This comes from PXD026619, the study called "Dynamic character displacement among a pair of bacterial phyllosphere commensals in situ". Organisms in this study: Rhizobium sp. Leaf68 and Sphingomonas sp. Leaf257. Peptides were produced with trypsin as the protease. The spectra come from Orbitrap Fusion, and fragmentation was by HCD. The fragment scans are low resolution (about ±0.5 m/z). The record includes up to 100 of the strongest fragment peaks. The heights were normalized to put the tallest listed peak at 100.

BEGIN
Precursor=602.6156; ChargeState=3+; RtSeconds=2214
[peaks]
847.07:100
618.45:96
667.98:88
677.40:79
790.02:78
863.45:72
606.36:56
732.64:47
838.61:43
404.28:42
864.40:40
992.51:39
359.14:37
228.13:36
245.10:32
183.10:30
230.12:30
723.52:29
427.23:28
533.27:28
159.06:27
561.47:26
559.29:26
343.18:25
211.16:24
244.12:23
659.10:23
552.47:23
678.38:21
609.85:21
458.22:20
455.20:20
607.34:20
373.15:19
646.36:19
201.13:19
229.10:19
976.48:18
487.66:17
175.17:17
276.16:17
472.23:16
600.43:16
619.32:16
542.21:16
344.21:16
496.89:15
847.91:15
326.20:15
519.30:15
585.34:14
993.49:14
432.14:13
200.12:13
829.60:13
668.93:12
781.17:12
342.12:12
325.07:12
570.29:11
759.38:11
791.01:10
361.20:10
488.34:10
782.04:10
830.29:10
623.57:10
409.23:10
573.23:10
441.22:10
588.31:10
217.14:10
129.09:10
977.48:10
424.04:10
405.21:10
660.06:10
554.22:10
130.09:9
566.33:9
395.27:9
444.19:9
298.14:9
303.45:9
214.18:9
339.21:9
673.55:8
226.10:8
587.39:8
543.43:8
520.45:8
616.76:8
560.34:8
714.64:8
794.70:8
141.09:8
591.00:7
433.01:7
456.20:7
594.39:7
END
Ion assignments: {"175.17": "y1", "276.16": "y2", "404.28": "y3", "519.30": "y4", "606.36": "y5", "677.40": "y6", "863.45": "y7", "432.14": "y7++", "992.51": "y8", "496.89": "y8++", "561.47": "y9++", "618.45": "y10++", "667.98": "y11++", "732.64": "y12++", "790.02": "y13++", "847.07": "y14++", "228.13": "b2", "343.18": "b3", "588.31": "y5-H2O", "211.16": "b2-NH3", "455.20": "b4-NH3", "554.22": "b5-NH3", "200.12": "a2", "444.19": "a4", "472.23": "b4 or b8++", "159.06": "imm(W)", "405.21": "y3 iso1", "456.20": "b4-NH3 iso1", "607.34": "y5 iso1", "678.38": "y6 iso1", "864.40": "y7 iso1", "993.49": "y8 iso1"}
Possible sequences:
- INDEVNEEWASDKTR, probability 99%
Error: +1.2 ppm | Backbone bonds with an ion: 14 of 14 | Neutral mass: 1804.825 Da | Stretches of unproven order: none